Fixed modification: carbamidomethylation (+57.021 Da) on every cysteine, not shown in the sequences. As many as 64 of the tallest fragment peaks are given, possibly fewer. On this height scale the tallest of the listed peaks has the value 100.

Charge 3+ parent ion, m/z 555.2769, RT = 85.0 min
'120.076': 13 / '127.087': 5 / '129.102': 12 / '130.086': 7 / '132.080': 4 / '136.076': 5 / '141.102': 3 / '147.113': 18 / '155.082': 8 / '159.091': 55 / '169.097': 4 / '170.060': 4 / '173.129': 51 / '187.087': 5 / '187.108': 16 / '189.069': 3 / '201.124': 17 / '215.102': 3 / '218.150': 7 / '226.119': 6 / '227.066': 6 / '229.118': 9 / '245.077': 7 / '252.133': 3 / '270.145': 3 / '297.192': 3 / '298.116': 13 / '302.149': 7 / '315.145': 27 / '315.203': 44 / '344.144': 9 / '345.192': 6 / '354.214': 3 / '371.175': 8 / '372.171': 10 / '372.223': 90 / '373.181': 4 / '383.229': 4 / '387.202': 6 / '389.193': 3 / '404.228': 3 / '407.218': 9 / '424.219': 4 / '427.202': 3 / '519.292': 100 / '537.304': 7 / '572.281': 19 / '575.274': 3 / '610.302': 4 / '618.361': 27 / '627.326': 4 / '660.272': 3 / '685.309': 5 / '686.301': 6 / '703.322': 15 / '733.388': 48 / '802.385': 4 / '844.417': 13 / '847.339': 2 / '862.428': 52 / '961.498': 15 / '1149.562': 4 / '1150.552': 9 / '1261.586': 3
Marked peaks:
147.113	y1 +K
218.150	y2 +A
315.203	y3 +P
372.223	y4 +G
519.292	y5 +F
618.361	y6 +V
733.388	y7 +D
862.428	y8 +E
961.498	y9 +V
1149.562	y11 +GM
201.124	b2 +SL
387.202	b3 +W
572.281	b5 +QG
703.322	b6 +M
802.385	b7 +V
129.102	y1-H2O
130.086	y1-NH3
297.192	y3-H2O
354.214	y4-H2O
844.417	y8-H2O
685.309	b6-H2O
686.301	b6-NH3
173.129	a2
127.087	int(GP-CO)
141.102	int(PA-CO)
155.082	int(GP)
169.097	int(PA)
187.108	int(DV-CO)
189.069	int(GM)
215.102	int(DV)
226.119	int(GPA)
227.066	int(ED-H2O)
229.118	int(VE)
245.077	int(ED)
302.149	int(FGP)
315.145	int(WQ)
344.144	int(VED)
159.091	imm. W
Sequence: SLWQGMVEDVFGPAK (secure)
Modifications: none
Formula: C76H114N18O22S
Mass error: +0.8 ppm
Explained intensity: 84%
Bond coverage: 13 of 14
From protein: Uncharacterized protein (SMACR_05599, A0A8S8ZG64)
Location: 210-224

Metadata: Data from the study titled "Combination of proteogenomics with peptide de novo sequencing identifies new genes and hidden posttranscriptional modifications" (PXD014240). Organism(s): Sordaria macrospora. Experimental condition: strain: R19027 (wild type); genotype: wild type; genome: PRJNA391581; material: mycelium; time: 7 days; medium: BMM liquid medium; method: trypsin digestion, pH 8. The digestion used trypsin.